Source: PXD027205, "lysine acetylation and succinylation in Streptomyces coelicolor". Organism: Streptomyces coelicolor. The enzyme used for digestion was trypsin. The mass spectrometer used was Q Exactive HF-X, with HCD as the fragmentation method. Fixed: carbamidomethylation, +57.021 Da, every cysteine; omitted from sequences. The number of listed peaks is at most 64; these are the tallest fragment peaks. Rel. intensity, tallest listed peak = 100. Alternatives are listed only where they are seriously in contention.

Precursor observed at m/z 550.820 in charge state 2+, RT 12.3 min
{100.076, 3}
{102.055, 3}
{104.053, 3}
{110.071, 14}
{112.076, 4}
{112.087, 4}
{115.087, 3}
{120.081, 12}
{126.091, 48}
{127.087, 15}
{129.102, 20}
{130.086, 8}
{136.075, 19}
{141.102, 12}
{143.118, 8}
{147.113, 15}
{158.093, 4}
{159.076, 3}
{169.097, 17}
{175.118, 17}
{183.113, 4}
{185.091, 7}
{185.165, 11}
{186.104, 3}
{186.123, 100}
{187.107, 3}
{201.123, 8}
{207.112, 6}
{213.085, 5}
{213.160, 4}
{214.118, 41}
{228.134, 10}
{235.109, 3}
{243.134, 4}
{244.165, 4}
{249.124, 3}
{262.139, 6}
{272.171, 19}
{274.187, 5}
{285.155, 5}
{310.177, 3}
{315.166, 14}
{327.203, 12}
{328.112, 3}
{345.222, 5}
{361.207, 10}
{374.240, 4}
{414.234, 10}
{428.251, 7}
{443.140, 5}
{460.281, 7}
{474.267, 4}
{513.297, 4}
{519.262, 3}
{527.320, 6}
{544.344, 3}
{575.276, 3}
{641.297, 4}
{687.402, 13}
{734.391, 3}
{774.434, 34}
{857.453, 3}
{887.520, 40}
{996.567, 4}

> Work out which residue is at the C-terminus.
Lysine (K)

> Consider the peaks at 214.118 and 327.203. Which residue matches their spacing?
gap=113.085; residue=leucine or isoleucine (L/I); residue mass=113.084

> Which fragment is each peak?
- imm. K(ac)-NH3, 126.091
- y1-H2O, 129.102
- y1-NH3, 130.086
- imm. K(ac), 143.118
- y1, 147.113
- int. LS-H2O, 183.113
- int. VL-CO, 185.165
- a2, 186.123
- int. LS, 201.123
- int. VL, 213.160
- b2, 214.118
- int. GK(ac), 228.134
- y2, 262.139
- b3-NH3, 310.177
- int. SGK(ac), 315.166
- b3, 327.203
- y3, 361.207
- b4, 414.234
- int. LSGK(ac), 428.251
- y4, 460.281
- y6, 687.402
- y7, 774.434
- y8, 887.520

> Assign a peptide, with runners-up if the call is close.
NVLSGK(ac)VVDK - high